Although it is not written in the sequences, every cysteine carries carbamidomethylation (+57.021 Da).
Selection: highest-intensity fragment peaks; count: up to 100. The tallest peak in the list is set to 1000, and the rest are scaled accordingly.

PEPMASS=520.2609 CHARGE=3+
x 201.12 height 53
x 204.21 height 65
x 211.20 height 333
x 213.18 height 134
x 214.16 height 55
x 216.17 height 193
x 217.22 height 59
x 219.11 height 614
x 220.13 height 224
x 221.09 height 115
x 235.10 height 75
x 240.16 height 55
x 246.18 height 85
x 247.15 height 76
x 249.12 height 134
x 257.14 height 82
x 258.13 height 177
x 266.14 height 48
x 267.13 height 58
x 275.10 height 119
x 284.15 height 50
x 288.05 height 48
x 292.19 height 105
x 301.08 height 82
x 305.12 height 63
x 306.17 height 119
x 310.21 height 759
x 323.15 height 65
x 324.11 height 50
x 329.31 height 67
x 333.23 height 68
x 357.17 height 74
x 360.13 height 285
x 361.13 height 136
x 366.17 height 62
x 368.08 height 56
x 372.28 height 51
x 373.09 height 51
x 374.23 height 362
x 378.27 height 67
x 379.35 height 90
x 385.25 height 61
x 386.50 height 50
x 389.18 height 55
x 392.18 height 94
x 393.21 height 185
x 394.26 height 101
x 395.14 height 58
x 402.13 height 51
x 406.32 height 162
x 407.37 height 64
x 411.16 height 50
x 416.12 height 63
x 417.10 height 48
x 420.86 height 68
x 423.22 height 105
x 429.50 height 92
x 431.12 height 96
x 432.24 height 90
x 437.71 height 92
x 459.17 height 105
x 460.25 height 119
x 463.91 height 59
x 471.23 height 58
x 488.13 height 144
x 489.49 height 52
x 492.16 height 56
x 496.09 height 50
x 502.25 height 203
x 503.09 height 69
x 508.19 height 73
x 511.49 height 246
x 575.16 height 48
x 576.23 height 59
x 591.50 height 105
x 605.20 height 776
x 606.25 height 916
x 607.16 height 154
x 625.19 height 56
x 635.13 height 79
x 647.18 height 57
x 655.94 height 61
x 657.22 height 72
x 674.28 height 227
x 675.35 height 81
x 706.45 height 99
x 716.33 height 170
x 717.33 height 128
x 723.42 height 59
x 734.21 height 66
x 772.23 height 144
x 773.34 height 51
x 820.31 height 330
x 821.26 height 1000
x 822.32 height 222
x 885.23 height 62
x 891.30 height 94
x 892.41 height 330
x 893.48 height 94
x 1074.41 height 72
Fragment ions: 275.10 [y2], 374.23 [y3], 488.13 [y4], 674.28 [y5], 459.17 [y7(2+)], 591.50 [y9(2+)], 655.94 [y10(2+)], 437.71 [y10(3+)], 706.45 [y11(2+)], 249.12 [b2], 772.23 [b6], 885.23 [b7], 257.14 [y2-18], 360.13 [b3-18], 625.19 [b5-18], 258.13 [b4(2+) or y2-17], 675.35 [y5+i], 773.34 [b6+i]
Top candidate: FTEHQEIWNVQK
How sure: 50%
Close rivals: FTEHQELWNVQK, probability 50%
The sequence fits with Ile and with Leu.

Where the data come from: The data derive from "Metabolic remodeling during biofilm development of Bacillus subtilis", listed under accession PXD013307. Organism: Bacillus subtilis subsp. subtilis NCIB 3610 = ATCC 6051 = DSM 10. Experimental condition: strain: NCIB 3610; material: pellicle biofilm cells; time: 28 h. Digestion enzyme: trypsin. Fragmentation method: HCD. Fragment m/z values are accurate only to about 0.5.